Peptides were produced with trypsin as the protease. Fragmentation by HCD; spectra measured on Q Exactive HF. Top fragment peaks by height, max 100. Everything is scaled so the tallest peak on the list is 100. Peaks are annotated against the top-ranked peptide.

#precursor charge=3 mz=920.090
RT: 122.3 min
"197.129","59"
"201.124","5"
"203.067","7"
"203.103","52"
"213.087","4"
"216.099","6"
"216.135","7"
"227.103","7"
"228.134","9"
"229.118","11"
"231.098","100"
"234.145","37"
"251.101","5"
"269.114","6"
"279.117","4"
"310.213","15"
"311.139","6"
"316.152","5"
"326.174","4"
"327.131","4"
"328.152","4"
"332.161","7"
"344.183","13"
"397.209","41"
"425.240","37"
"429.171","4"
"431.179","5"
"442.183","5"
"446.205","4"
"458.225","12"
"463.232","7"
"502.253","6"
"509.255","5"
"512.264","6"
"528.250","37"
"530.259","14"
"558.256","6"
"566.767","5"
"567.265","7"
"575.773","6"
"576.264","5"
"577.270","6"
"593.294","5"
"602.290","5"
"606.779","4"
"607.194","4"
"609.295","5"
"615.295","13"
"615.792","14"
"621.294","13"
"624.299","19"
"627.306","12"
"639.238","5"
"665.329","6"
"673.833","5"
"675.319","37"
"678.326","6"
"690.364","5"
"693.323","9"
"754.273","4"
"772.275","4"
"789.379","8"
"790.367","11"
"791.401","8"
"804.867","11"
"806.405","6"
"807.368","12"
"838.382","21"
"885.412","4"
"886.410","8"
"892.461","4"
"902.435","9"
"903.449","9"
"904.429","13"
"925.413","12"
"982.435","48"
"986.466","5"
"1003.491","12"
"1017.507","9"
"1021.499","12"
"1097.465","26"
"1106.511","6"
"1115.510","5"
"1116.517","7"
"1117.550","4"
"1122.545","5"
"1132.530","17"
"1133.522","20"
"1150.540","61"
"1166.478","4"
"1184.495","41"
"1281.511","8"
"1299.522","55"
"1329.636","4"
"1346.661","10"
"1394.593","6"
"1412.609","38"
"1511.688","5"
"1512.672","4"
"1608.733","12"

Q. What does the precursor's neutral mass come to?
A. Subtract 1.00728 from the m/z and multiply the result by 3: 2757.248 Da.

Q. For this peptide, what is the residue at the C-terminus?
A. Lysine (K).

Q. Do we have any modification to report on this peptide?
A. Yes, report carbamidomethylation on K6.

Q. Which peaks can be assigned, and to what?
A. 234.145 is y2 | 397.209 is y3 | 528.250 is y4 | 675.319 is y5 | 838.382 is y6 | 925.413 is y7 | 982.435 is y8 | 1097.465 is y9 | 1184.495 is y10 | 1299.522 is y11 | 1412.609 is y12 | 1511.688 is y13 | 1608.733 is y14 | 804.867 is y14^2 | 886.410 is y22^3 | 231.098 is b2 | 344.183 is b3 | 458.225 is b4 | 621.294 is b5 | 806.405 is b6 | 1021.499 is b8 | 1150.540 is b9 | 575.773 is b9^2 | 624.299 is b10^2 | 1346.661 is b11 | 673.833 is b11^2 | 216.135 is y2-H2O | 1166.478 is y10-H2O | 1281.511 is y11-H2O | 1394.593 is y12-H2O | 213.087 is b2-H2O | 326.174 is b3-H2O | 789.379 is b6-NH3 | 902.435 is b7-H2O | 1003.491 is b8-H2O | 1132.530 is b9-H2O | 1133.522 is b9-NH3 | 566.767 is b9-H2O^2 | 567.265 is b9-NH3^2 | 615.295 is b10-H2O^2 | 615.792 is b10-NH3^2 | 1329.636 is b11-NH3 | 203.103 is a2 | 593.294 is a5 | 1122.545 is a9 | 197.129 is internal-PV | 201.124 is internal-LD-CO | 203.067 is internal-DS | 216.099 is internal-NT | 227.103 is internal-EP | 228.134 is internal-LN | 229.118 is internal-LD | 279.117 is internal-FM | 310.213 is internal-PVL | 311.139 is internal-YF | 316.152 is internal-LDS | 328.152 is internal-TEP | 425.240 is internal-PVLD | 431.179 is internal-LDSD | 442.183 is internal-YFM | 463.232 is internal-NYK(+57.02) | 530.259 is internal-K(+57.02)NTE | 577.270 is internal-NYK(+57.02)N

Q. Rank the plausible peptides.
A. TELNYK(+57.02)NTEPVLDSDGSYFMYSK (prob. 90%)